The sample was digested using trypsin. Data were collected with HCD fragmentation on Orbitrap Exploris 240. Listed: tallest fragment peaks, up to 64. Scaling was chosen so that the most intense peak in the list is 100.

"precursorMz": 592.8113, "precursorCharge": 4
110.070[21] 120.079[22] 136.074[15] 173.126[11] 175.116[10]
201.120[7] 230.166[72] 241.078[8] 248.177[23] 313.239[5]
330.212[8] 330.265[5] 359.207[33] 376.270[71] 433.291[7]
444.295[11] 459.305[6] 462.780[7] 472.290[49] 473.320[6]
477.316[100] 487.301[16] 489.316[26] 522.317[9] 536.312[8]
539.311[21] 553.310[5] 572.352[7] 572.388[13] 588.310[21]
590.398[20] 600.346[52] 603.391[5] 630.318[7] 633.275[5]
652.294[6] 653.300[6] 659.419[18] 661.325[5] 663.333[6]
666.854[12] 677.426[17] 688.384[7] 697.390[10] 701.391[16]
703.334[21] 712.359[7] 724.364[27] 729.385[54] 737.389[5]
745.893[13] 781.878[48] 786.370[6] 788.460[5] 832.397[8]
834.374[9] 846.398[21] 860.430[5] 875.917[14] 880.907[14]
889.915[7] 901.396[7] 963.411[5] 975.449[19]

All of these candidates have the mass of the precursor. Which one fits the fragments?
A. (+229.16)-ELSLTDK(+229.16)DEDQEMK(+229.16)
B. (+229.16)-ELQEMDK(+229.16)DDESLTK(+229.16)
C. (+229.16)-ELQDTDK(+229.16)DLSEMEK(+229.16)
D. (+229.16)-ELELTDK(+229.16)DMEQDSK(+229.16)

Candidate B, (+229.16)-ELQEMDK(+229.16)DDESLTK(+229.16). Totals of matched b and y ions: 3 for A, 15 for B, 4 for C and 3 for D.

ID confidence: 99%
Matched peaks: {"173.126": "internal-SL-CO", "201.120": "internal-SL", "230.166": "whole tag", "330.212": "y4-H2O^2", "359.207": "b1", "376.270": "y1", "444.295": "a2", "459.305": "y2-H2O", "472.290": "b2", "477.316": "y2", "572.352": "a3", "572.388": "y3-H2O", "588.310": "p-H2O^4", "590.398": "y3", "600.346": "b3", "659.419": "y4-H2O", "666.854": "b7^2", "677.426": "y4", "688.384": "y8-H2O^2", "697.390": "y8^2", "701.391": "a4", "703.334": "internal-DK(+229.16)DD", "712.359": "b4-NH3", "724.364": "b8^2", "729.385": "b4", "745.893": "y9-H2O^2", "781.878": "b9^2", "788.460": "y5-H2O", "846.398": "b10^2", "860.430": "b5", "880.907": "b11-H2O^2", "889.915": "b11^2", "975.449": "b6"}